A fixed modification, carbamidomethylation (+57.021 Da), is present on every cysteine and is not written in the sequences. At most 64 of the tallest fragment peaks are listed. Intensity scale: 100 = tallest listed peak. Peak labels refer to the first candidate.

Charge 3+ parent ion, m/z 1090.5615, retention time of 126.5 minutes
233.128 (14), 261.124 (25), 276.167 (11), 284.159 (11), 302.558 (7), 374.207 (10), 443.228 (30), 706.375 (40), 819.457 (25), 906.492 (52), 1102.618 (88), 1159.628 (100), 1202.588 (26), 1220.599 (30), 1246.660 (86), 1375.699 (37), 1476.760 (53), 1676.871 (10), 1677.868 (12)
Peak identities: y2 276.167 | y6 706.375 | y7 819.457 | y8 906.492 | y10 1102.618 | y11 1159.628 | y12 1246.660 | y13 1375.699 | y14 1476.760 | y16 1676.871 | b12 1220.599 | b12-H2O 1202.588 | int PY-CO 233.128 | int PY 261.124 | int PVS 284.159 | int LPY 374.207 | y16 13C 1677.868
Candidate: ELSSSTSTSINLPYLSLTESGPVSLSETITR
Certainty: 90%
Elemental formula: C140H233N35O54
Theoretical neutral mass: 3268.6562 Da
Explained intensity: 94%
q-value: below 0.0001
Precursor neutral mass: 3268.663 Da
Residues the ladder does not order: E1-L12, P13-L15, S16-L17, P22-V23, S26-I29, T30-R31

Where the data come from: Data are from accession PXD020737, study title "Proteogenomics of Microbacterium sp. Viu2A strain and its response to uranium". Sample: Microbacterium sp. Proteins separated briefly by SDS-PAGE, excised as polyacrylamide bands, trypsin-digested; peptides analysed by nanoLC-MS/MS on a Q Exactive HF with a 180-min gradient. Sample details: strain: Viu2A. Protein cleavage by trypsin. These spectra were measured on Q Exactive HF.